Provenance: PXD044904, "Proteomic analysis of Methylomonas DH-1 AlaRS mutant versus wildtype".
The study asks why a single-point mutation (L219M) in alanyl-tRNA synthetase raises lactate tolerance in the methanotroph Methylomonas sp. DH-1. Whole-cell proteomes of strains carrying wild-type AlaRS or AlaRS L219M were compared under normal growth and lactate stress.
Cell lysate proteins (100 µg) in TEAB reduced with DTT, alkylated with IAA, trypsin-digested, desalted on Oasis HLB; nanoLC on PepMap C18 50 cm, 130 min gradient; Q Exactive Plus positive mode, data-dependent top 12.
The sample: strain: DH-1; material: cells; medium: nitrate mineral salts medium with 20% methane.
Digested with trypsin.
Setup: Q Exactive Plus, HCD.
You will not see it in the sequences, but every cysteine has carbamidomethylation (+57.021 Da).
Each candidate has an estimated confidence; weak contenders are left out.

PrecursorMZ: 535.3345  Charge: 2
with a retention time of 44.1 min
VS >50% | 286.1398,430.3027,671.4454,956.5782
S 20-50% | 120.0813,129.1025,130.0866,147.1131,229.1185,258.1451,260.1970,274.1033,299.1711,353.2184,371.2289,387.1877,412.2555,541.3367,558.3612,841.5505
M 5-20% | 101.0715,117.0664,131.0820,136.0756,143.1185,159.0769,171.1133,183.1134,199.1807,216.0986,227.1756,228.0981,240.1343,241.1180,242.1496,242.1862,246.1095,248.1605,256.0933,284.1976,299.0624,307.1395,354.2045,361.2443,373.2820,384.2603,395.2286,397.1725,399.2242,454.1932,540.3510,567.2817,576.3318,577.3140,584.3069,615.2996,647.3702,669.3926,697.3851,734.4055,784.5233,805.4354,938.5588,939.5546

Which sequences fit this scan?
LN[Deamidated]GLLQGLLK (secure)

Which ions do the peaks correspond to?
101.0715,imm. Q
129.1025,y1-H2O
130.0866,y1-NH3
143.1185,int. GL-CO
147.1131,y1
171.1133,int. GL
199.1807,int. LL-CO
227.1756,int. LL
229.1185,b2
242.1496,int. LQ
242.1862,y2-H2O
258.1451,a3
260.1970,y2
284.1976,int. GLL
286.1398,b3
299.1711,int. LQG
371.2289,a4
373.2820,y3
399.2242,b4
412.2555,int. GLLQ
430.3027,y4
541.3367,y5-NH3
558.3612,y5
669.3926,a7
671.4454,y6
697.3851,b7
784.5233,y7
841.5505,y8
939.5546,y9-NH3
956.5782,y9

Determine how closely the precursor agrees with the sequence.
A theoretical m/z of 535.3344 puts the error at +0.1 ppm.